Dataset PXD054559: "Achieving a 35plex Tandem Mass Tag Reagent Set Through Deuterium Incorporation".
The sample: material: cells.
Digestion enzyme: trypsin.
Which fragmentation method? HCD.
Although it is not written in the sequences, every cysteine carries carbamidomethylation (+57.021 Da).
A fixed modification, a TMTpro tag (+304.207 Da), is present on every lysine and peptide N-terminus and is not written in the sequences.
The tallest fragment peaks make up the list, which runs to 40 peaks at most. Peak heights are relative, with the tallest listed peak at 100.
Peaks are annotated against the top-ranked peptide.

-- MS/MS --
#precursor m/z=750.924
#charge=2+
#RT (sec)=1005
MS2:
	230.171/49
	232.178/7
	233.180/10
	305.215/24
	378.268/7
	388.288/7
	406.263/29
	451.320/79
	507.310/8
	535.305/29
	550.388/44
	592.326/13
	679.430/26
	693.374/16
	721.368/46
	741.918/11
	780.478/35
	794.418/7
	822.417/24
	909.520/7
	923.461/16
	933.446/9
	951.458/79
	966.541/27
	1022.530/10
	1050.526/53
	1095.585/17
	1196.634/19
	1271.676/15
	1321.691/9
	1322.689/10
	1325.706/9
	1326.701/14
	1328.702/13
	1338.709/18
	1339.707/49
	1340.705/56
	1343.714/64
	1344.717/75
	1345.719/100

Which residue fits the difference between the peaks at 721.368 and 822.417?
A gap of 101.049 fits threonine (T), residue mass 101.048.

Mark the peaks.
451.320 -> y1, 550.388 -> y2, 679.430 -> y3, 780.478 -> y4, 909.520 -> y5, 966.541 -> y6, 1095.585 -> y7, 406.263 -> b1, 535.305 -> b2, 592.326 -> b3, 721.368 -> b4, 822.417 -> b5, 951.458 -> b6, 1050.526 -> b7, 933.446 -> b6-H2O, 378.268 -> a1, 507.310 -> a2, 693.374 -> a4, 794.418 -> a5, 923.461 -> a6, 1022.530 -> a7, 741.918 -> prec-H2O^2+, 305.215 -> cleaved tag

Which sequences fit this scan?
TEGETEVK (99%)

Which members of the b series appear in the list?
b1, b2, b3, b4, b5, b6 and b7.

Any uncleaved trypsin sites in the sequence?
Missed cleavages: none.